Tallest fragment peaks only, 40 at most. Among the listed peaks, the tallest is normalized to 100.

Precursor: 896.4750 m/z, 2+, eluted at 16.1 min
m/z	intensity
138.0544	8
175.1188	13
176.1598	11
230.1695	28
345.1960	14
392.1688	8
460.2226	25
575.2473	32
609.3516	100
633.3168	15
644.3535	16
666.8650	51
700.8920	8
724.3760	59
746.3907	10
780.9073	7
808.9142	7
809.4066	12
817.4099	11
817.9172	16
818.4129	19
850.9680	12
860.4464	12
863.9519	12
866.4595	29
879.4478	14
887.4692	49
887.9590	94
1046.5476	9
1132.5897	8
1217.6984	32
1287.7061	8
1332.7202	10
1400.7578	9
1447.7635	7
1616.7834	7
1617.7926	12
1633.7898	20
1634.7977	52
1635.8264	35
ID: [+229.1629]-DDDK[+229.1629]NLGALC[+57.0215]GR (high)
Mods: a TMT 6/10/11-plex tag on the N-terminus, a TMT 6/10/11-plex tag on K4 and carbamidomethylation on C10
Molecular formula: C68[13C]8H128N20[15N]2O25S
Matched intensity: 70%
Bond coverage: 10 of 11
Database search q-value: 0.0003
From protein: Collagen alpha-2(VI) chain (COL6A2, P15988)
Taxon: Gallus gallus
Residues whose order the peaks leave open: G7-A8
Interpreted peaks: y1 (175.1188), tag ion (230.1695), b1 (345.1960), y3 (392.1688), b2 (460.2226), b3 (575.2473), y9²⁺ (609.3516), y6 (633.3168), b8²⁺ (644.3535), y10²⁺ (666.8650), b9²⁺ (700.8920), y11²⁺ (724.3760), y7 (746.3907), b10²⁺ (780.9073), b11²⁺ (809.4066), y8 (860.4464), precursor-H2O²⁺ (887.4692), precursor-NH3²⁺ (887.9590), b5 (1046.5476), y9 (1217.6984), b8 (1287.7061), y10 (1332.7202), b9 (1400.7578), y11 (1447.7635)

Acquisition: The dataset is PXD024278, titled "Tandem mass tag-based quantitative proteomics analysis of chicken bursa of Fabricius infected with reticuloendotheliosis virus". The sample is from Gallus gallus. Experimental condition: strain: specific-pathogen-free chicken; material: bursa of Fabricius; fraction: 8. Protease: trypsin. MS/MS on Q Exactive Plus, fragmentation by HCD.